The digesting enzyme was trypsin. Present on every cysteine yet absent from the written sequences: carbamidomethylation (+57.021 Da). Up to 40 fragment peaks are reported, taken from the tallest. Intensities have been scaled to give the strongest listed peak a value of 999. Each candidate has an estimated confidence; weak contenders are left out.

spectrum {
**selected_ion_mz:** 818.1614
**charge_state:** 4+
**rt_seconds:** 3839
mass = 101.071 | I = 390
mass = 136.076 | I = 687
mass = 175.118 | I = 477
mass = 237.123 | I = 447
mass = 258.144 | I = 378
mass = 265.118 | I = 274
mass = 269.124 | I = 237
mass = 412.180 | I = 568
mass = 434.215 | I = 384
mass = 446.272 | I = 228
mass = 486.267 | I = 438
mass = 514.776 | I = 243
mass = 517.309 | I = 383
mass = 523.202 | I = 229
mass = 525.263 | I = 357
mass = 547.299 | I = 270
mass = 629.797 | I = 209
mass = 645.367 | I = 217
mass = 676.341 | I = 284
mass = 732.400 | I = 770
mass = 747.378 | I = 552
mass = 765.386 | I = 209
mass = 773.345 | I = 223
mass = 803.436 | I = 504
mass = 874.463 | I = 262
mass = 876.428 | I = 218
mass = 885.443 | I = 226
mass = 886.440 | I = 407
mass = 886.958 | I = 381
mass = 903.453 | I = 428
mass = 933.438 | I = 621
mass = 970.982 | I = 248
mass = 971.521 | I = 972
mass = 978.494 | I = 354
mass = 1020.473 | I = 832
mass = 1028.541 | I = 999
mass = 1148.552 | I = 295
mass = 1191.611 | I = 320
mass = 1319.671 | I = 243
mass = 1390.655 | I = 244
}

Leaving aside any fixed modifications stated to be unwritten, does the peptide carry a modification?
None to report.

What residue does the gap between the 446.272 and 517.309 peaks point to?
The difference is 71.037, which corresponds to alanine (A), residue mass 71.037.

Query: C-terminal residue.
Residue: arginine (R).

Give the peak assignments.
y(1)+ +R = 175.118, y(4)+ +TAV = 446.272, y(5)+ +A = 517.309, y(6)+ +Q = 645.367, y(7)+ +S = 732.400, y(8)+ +A = 803.436, y(9)+ +A = 874.463, y(10)+ +P = 971.521, y(10)++ = 486.267, y(11)+ +G = 1028.541, y(11)++ = 514.776, y(12)+ +Y = 1191.611, y(13)+ +Q = 1319.671, y(18)++ = 886.440, y(20)++ +PS = 978.494, b(3)+ +SGL = 258.144, b(9)+ = 903.453, b(6)-NH3+ = 525.263, b(9)-H2O+ = 885.443, GNP internal = 269.124, PEGQ internal = 412.180, imm(Q) = 101.071, imm(Y) = 136.076

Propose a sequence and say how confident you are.
1) SGLLGNPTYPEGQPSPGNLAQYGPAASQATAVR	99%
Apparently also in the isolation window: TYEEVQSIINQQSGEAEICVR, charge 3, m/z 818.39; its peaks: b(2)+ = 265.118, y(3)+ = 434.215, b(4)+ = 523.202, y(4)+ = 547.299, y(5)+ = 676.341, y(6)+ = 747.378, y(7)+ = 876.428, y(8)+ = 933.438, y(9)+ = 1020.473